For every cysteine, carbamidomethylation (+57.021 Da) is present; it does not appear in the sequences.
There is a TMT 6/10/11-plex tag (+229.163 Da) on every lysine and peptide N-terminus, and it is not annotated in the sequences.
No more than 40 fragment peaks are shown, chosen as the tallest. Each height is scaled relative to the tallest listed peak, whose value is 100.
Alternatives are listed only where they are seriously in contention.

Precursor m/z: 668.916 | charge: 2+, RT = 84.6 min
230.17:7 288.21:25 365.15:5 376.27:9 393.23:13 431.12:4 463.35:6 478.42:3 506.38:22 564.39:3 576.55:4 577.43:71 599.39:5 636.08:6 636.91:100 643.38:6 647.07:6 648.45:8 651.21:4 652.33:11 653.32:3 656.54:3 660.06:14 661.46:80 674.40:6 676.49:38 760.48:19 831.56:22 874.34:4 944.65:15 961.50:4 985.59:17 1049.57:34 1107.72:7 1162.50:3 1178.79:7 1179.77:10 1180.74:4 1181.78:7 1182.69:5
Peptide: YLAVPTSK 99%
Modifications: only the fixed ones; Calculated mass: 1335.8168 Da; Matched intensity: 55%; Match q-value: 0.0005; Source protein: Vascular endothelial growth factor receptor 1 (FLT1, P17948); Location: 109-116
Marked peaks:
230.17 7 ?
288.21 25 ?
365.15 5 a1+
376.27 9 y1+
393.23 13 b1+
431.12 4 ?
463.35 6 y2+
478.42 3 a2+
506.38 22 b2+
564.39 3 y3+
576.55 4 ?
577.43 71 b3+
599.39 5 ?
636.08 6 ?
636.91 100 ?
643.38 6 y4-H2O+
647.07 6 ?
648.45 8 a4+
651.21 4 ?
652.33 11 ?
653.32 3 ?
656.54 3 ?
660.06 14 prec-H2O++
661.46 80 y4+
674.40 6 ?
676.49 38 b4+
760.48 19 y5+
831.56 22 y6+
874.34 4 ?
944.65 15 y7+
961.50 4 b7+
985.59 17 ?
1049.57 34 ?
1107.72 7 ?
1162.50 3 ?
1178.79 7 ?
1179.77 10 ?
1180.74 4 ?
1181.78 7 ?
1182.69 5 ?

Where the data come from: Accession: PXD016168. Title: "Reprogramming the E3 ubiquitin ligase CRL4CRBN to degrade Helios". The biological source of the sample is Homo sapiens. Recorded for this sample: run type: fraction series; strain: Jurkat; material: cells; health: T-cell acute lymphoblastic leukemia cell line; time: 4 hours; tmt channels: vehicle (DMSO) x3, ALV1 1 µM, ALV2 1 µM; fraction: 15. The proteins underwent trypsin digestion. Peptides were fragmented with CID and the spectra were recorded on Orbitrap Fusion Lumos. Fragment masses are of low resolution, good to about 0.5 m/z.